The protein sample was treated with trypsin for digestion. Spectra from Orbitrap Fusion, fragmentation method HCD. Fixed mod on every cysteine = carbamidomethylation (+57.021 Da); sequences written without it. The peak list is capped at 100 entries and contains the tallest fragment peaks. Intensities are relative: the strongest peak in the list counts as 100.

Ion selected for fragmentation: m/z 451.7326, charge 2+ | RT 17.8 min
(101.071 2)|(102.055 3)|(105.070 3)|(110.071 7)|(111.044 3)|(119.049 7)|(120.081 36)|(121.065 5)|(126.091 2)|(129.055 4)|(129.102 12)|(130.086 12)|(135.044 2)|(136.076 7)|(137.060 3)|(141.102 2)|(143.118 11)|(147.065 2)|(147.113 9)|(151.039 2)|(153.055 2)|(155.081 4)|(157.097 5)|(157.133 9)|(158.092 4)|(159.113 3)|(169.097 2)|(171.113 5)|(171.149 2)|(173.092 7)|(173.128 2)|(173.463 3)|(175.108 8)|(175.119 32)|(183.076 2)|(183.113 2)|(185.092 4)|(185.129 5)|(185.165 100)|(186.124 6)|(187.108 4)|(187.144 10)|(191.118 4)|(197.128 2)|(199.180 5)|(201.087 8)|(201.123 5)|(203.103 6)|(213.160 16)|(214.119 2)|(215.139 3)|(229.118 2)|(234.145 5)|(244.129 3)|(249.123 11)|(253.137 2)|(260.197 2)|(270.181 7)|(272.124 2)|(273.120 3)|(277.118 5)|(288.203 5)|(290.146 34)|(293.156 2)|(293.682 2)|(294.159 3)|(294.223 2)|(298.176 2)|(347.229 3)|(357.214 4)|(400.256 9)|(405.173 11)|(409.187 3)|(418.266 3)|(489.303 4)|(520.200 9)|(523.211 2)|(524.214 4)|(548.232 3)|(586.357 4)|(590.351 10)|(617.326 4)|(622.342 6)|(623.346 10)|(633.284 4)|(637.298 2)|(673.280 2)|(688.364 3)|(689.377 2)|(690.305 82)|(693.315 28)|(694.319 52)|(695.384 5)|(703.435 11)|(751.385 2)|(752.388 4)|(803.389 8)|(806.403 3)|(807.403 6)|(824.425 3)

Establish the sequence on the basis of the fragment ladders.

For precursor m/z 451.7326 and charge 2+: neutral mass 901.451 Da.

y series, C-terminal end first, starting from the mass of water plus a proton (19.018):
y1 175.119: +156.101 = R
y2 290.146: +115.027 = D
y3 405.173: +115.027 = D
y4 520.200: +115.027 = D
y5 633.284: +113.084 = L/I
y6 690.305: +57.021 = G
y7 803.389: +113.084 = L/I
What is left from the last y ion to MH+: 99.07 = V

We read the b series from the N-terminus, starting from a proton (1.007):
b2 213.160: +212.153 = a gap, perhaps L/I + V
b3 270.181: +57.021 = G

For the matched peptide, VIGIDDDR, the calculated mass is 901.451 Da. The mass differences alone cannot distinguish L from I.

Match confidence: near certain, 99%
Ions assigned: 185.165: a2, 690.305: y6, 290.146: y2, 175.119: y1, 213.160: b2, 405.173: y3, 520.200: y4, 803.389: y7, 270.181: b3, 158.092: y1-17, 633.284: y5, 273.120: y2-17, 673.280: y6-17